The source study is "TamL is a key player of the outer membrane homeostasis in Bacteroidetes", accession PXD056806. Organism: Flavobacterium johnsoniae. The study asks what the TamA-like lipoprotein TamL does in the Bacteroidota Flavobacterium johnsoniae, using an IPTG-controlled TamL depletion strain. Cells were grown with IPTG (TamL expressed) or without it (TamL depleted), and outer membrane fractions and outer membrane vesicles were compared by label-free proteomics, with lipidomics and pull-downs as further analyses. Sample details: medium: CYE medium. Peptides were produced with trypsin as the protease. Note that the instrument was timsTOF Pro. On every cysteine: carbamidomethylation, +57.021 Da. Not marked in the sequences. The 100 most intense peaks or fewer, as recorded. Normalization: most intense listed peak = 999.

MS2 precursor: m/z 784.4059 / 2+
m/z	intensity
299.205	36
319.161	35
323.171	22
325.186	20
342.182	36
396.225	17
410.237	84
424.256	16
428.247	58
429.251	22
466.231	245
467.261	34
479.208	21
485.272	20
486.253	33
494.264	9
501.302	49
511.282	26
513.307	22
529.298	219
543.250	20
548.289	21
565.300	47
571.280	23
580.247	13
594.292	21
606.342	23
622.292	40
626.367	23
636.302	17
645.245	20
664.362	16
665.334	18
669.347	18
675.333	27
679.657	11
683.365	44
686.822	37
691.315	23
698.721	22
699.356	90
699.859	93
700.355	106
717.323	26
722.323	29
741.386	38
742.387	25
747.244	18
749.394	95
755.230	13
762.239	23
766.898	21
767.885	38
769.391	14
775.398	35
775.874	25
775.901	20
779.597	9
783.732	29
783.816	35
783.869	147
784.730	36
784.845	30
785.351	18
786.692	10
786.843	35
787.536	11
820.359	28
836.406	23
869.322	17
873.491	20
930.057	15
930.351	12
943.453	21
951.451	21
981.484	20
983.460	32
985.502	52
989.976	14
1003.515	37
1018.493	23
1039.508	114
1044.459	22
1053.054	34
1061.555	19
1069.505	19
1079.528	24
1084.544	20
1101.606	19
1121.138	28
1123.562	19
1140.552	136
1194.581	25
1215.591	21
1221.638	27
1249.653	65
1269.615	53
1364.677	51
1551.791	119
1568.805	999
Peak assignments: y3+ +N(deam)GK 319.161, y4+ +F 466.231, y5+ +V 565.300, y6+ +V 664.362, y9+ +PDY 1039.508, y10+ +T 1140.552, y11+ +E 1269.615, y12++ +K 699.356, b3+ +AVK 299.205, b4+ +E 428.247, b5+ +T 529.298, b7+ +PD 741.386, b9+ +YV 1003.515, b11+ +VF 1249.653, b12+ +N(deam) 1364.677, b4-H2O+ 410.237, b5-H2O+ 511.282, b9-H2O+ 985.502, a5+ 501.302, parent-H2O++ 775.398, b4+ isotope 429.251, y12++ isotope 699.859, y12++ 2nd isotope 700.355, b7+ isotope 742.387, parent-H2O++ isotope 775.901
Suggested sequence: AVKETPDYVVFN(deam)GK
Assignment confidence: 0.99
Formula: C72H110N16O23 | Theoretical neutral mass: 1566.7930 Da | Precursor error: +2.7 ppm | Intensity explained: 37% | Bond coverage: 10 of 13 | Protein: Copper-containing nitrite reductase (SAMN05444388_105164, A0A1M5NZE9) | Organism: Flavobacterium johnsoniae | Precursor neutral mass: 1566.797 Da | Residues whose order the peaks leave open: A1-V2, P6-D7, G13-K14